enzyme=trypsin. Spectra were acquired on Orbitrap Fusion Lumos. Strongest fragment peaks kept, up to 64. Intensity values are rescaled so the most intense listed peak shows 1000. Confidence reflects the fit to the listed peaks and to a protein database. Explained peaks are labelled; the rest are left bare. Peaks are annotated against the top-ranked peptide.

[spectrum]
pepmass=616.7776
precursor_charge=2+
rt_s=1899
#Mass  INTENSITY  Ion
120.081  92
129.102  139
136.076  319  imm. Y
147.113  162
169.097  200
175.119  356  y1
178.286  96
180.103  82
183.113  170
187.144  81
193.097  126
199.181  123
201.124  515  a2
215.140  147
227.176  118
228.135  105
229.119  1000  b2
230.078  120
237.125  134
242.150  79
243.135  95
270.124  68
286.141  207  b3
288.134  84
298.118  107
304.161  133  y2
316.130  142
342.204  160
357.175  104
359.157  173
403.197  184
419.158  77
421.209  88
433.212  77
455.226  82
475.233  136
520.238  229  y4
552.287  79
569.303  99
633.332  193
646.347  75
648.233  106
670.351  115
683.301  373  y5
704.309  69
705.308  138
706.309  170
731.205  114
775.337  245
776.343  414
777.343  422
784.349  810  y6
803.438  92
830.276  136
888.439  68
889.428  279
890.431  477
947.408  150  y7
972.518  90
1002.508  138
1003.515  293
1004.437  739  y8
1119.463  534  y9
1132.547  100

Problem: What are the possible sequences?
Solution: LDGYTYSEER 0.99

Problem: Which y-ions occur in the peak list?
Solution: y1, y2, y4, y5, y6, y7, y8 and y9.

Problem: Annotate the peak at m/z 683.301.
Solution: Assignment for m/z 683.301: y5, i.e. the last 5 residues (YSEER), charge 1+.

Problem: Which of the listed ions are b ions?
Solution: b2 and b3.